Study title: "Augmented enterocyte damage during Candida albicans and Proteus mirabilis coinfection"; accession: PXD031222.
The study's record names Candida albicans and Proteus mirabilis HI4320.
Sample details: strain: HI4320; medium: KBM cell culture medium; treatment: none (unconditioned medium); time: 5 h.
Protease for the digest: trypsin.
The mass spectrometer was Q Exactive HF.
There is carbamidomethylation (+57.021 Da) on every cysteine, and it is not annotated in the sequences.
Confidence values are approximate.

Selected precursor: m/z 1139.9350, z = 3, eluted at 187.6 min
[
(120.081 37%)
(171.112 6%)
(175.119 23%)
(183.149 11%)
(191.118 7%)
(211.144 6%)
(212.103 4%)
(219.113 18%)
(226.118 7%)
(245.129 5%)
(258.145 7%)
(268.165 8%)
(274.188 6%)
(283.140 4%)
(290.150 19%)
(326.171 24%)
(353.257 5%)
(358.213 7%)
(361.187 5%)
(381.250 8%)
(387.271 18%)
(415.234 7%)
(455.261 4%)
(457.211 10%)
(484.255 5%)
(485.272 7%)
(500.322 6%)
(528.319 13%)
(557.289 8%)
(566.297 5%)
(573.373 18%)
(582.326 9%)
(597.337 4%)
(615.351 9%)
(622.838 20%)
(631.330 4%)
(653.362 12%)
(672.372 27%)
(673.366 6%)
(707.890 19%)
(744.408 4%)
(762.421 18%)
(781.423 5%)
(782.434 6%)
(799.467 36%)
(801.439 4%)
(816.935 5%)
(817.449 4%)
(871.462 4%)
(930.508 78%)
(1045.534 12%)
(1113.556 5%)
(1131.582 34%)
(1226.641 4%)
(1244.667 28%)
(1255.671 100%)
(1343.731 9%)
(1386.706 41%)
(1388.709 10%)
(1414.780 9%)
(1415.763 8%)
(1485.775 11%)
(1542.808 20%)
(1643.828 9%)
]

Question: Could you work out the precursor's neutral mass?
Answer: 3416.783 Da, the result of (m/z minus 1.00728) times 3.

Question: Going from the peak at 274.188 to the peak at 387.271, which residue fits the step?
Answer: The gap comes to 113.083. The residue that fits is leucine or isoleucine (L/I), residue mass 113.084.

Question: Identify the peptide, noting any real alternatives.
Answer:
- FPIGISFPAGSGLVAFAAATGVMPLDMPESVLVR	98%

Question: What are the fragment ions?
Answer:
175.119,y1
274.188,y2
387.271,y3
573.373,y5
799.467,y7
1045.534,y9
1255.671,y11
1386.706,y12
1485.775,y13
1542.808,y14
245.129,b2
358.213,b3
415.234,b4
528.319,b5
615.351,b6
762.421,b7
930.508,b9
1131.582,b12
1244.667,b13
1343.731,b14
1414.780,b15
782.434,y7-17
597.337,b6-18
744.408,b7-18
500.322,a5
171.112,int(IG)
183.149,int(PI-28)
191.118,int(AF-28)
211.144,int(PI)
219.113,int(AF)
226.118,int(PAG)
258.145,int(GIS)
268.165,int(PIG)
290.150,int(AFA)
326.171,int(PLD)
361.187,int(AFAA)
381.250,int(PIGI)
457.211,int(MPLD)
120.081,imm F

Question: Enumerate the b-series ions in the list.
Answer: b2, b3, b4, b5, b6, b7, b9, b12, b13, b14 and b15.

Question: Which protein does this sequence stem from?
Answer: Aconitate hydratase B (acnB, B4F0Y3, Proteus mirabilis), residues 502 to 535.

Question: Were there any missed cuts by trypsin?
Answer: No, none.

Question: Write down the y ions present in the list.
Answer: y1, y2, y3, y5, y7, y9, y11, y12, y13 and y14.